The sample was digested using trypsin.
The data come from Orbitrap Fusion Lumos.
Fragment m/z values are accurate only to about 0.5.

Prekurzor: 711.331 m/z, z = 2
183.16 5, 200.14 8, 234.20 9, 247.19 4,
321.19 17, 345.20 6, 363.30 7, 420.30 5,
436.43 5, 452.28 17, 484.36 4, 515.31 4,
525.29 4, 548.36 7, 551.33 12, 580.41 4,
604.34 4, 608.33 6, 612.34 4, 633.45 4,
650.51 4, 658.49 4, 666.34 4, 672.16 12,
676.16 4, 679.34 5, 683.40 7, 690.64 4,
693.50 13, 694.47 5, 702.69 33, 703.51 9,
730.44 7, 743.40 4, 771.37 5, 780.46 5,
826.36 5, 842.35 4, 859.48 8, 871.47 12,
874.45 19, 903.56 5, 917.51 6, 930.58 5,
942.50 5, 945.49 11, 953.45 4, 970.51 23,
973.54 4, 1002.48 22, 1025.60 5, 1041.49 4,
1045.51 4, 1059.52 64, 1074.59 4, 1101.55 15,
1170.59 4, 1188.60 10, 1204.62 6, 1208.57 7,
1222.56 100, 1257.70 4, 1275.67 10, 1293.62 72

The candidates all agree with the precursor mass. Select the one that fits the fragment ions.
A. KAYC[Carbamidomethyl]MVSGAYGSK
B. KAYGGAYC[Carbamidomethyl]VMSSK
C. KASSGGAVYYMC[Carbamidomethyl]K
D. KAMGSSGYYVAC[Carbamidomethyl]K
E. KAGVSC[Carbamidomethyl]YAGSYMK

B - KAYGGAYC[Carbamidomethyl]VMSSK. Matched b and y ions: 11 for A, 20 for B, 5 for C, 5 for D and 4 for E.

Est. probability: 0.99
Fragment assignments: 234.20: y2 +SK, 321.19: y3 +S, 452.28: y4 +M, 551.33: y5 +V, 874.45: y7 +YC[Carbamidomethyl], 945.49: y8 +A, 1002.48: y9 +G, 1059.52: y10 +G, 1222.56: y11 +Y, 1293.62: y12 +A, 200.14: b2 +KA, 363.30: b3 +Y, 420.30: b4 +G, 548.36: b6 +GA, 871.47: b8 +YC[Carbamidomethyl], 970.51: b9 +V, 1101.55: b10 +M, 1188.60: b11 +S, 1275.67: b12 +S, 1041.49: y10-H2O, 1204.62: y11-H2O, 183.16: b2-NH3, 345.20: b3-H2O, 953.45: b9-NH3, 1170.59: b11-H2O, 1257.70: b12-H2O, 683.40: a7, 942.50: a9, 693.50: b7-H2O or y6-H2O, 702.69: prec-H2O²⁺